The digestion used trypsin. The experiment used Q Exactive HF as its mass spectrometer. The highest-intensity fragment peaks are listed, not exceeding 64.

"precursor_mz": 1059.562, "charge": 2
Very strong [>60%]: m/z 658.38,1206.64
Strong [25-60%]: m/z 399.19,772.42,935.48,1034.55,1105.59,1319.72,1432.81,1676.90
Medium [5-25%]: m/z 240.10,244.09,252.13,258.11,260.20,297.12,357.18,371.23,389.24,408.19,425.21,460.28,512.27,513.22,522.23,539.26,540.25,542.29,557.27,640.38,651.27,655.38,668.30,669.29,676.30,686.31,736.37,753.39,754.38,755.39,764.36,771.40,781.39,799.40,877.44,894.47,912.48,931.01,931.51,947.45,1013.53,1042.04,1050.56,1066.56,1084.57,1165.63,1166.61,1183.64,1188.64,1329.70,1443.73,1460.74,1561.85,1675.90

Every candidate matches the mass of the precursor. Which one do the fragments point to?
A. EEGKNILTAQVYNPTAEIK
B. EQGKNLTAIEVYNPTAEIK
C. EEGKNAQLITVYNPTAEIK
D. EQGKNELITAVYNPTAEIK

Answer: D

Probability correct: 99%
Identified fragments:
| m/z | ion |
|---|---|
| 1206.64 | y11 |
| 658.38 | y6 |
| 1319.72 | y12 |
| 935.48 | y8 |
| 1105.59 | y10 |
| 772.42 | y7 |
| 1034.55 | y9 |
| 1676.90 | y15+i |
| 399.19 | internal PTAE |
| 1432.81 | y13 |
| 1675.90 | y15 |
| 1050.56 | prec-H2O^2 |
| 539.26 | b5-H2O |
| 781.39 | b7-H2O |
| 260.20 | y2 |
| 912.48 | b8 |
| 686.31 | b6 |
| 1561.85 | y14 |
| 460.28 | y4 |
| 799.40 | b7 |
| 240.10 | b2-H2O |
| 668.30 | b6-H2O |
| 894.47 | b8-H2O |
| 357.18 | internal NEL |
| 512.27 | internal PTAEI |
| 557.27 | b5 |
| 425.21 | b4-H2O |
| 1183.64 | b11 |
| 371.23 | y3-H2O |
| 1460.74 | b13 |
| 389.24 | y3 |
| 258.11 | b2 |
| 669.29 | b6-NH3 |
| 1084.57 | b10 |
| 755.39 | y7-NH3 |
| 931.51 | y17^2+i |
| 1066.56 | b10-H2O |
| 771.40 | a7 |
| 297.12 | b3-H2O |
| 244.09 | internal NE |
| 1165.63 | b11-H2O |
| 1166.61 | b11-NH3 |
| 1013.53 | b9 |
| 931.01 | y17^2 |